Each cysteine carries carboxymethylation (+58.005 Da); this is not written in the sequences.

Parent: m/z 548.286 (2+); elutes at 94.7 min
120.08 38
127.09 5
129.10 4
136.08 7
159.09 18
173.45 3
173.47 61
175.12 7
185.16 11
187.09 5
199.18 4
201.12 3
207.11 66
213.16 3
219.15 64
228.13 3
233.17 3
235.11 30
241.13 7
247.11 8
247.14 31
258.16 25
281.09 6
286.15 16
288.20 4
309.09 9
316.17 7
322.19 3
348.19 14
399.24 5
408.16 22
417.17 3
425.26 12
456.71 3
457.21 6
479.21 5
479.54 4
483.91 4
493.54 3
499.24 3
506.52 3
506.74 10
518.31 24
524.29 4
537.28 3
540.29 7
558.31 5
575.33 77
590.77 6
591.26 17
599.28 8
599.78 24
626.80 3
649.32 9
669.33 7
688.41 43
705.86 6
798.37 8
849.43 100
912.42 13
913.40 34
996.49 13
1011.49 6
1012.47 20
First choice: VFCIGPVFR
Certainty: very strong
Modified residues: only the fixed ones; Formula: C52H78N12O12S; Matched intensity: 45%; Precursor neutral mass: 1094.557 Da; Residues whose order the peaks leave open: P6-V7
Fragment annotation:
m/z 120.08: imm. F
m/z 175.12: y1
m/z 219.15: a2
m/z 247.14: b2
m/z 281.09: int(FC-CO)
m/z 309.09: int(FC)
m/z 322.19: y2
m/z 408.16: b3
m/z 518.31: y4
m/z 558.31: y5-NH3
m/z 575.33: y5
m/z 688.41: y6
m/z 849.43: y7
m/z 996.49: y8

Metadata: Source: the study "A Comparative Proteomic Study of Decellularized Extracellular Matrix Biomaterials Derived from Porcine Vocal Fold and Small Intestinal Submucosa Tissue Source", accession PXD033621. Species: Sus scrofa. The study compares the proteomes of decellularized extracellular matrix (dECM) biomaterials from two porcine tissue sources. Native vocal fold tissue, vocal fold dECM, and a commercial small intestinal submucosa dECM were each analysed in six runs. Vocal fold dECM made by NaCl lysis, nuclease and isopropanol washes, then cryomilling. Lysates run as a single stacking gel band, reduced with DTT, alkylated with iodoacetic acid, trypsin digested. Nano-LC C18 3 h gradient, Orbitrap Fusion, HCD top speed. Experimental condition: material: vocal fold; treatment: native (not decellularized). For digestion, trypsin was used. The measurements were made on Orbitrap Fusion.